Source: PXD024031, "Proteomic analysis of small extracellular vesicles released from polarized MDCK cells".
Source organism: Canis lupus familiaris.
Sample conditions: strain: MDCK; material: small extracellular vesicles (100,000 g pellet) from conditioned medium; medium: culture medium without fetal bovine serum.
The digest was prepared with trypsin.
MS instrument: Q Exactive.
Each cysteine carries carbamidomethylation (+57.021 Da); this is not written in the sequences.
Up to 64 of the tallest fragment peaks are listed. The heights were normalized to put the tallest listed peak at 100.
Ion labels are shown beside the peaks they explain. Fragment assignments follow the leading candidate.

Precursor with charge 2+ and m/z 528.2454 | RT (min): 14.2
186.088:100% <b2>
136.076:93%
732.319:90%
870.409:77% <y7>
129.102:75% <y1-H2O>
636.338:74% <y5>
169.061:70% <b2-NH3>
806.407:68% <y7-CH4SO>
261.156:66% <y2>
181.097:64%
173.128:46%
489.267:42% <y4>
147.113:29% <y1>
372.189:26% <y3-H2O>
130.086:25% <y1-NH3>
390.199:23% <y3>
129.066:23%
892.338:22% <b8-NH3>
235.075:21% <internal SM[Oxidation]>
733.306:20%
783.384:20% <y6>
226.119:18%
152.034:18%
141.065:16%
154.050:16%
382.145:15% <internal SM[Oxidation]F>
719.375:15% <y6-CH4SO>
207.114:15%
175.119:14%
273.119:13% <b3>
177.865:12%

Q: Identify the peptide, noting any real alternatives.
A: GQSM[Oxidation]FVENK
How sure: 99%

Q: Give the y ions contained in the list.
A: y1, y2, y3, y4, y5, y6 and y7.

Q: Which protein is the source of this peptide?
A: G protein-coupled receptor class C group 5 member C (GPRC5C, A0A8C0M2Q1), residues 378 to 386 (not unique: other genes encoding it, 4).

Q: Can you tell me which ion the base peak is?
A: The signal at m/z 186.088 is annotated b2: the first 2 residues (GQ), charge 1+.